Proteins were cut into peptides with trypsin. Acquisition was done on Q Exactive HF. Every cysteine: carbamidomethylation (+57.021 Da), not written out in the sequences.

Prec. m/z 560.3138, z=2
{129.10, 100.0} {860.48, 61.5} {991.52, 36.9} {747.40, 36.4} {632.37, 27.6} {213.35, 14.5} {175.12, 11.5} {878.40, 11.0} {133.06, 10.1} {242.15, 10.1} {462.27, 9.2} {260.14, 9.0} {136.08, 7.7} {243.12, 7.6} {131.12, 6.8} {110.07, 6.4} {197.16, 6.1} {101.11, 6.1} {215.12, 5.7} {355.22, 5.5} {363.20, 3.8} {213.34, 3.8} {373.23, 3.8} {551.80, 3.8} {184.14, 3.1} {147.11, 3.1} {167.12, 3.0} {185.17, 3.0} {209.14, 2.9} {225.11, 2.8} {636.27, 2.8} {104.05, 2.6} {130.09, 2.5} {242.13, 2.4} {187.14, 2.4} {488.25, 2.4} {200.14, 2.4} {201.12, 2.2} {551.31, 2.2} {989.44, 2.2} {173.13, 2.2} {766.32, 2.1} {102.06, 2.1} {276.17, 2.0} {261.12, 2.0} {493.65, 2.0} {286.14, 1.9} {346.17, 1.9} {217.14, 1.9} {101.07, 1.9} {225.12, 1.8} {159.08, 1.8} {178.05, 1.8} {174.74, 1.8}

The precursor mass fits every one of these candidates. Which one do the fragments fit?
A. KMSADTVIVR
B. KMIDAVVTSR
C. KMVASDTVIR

B = KMIDAVVTSR.

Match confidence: 99%
Assignments: a1 = 101.11, immonium M = 104.05, int VT-CO = 173.13, y1 = 175.12, int VT = 201.12, b2-H2O = 242.13, b2-NH3 = 243.12, b2 = 260.14, int DAV = 286.14, y3-NH3 = 346.17, b3-H2O = 355.22, y3 = 363.20, b3 = 373.23, y4 = 462.27, b4 = 488.25, precursor-H2O²⁺ = 551.31, precursor-NH3²⁺ = 551.80, y6 = 632.37, y7 = 747.40, y8 = 860.48, y9 = 991.52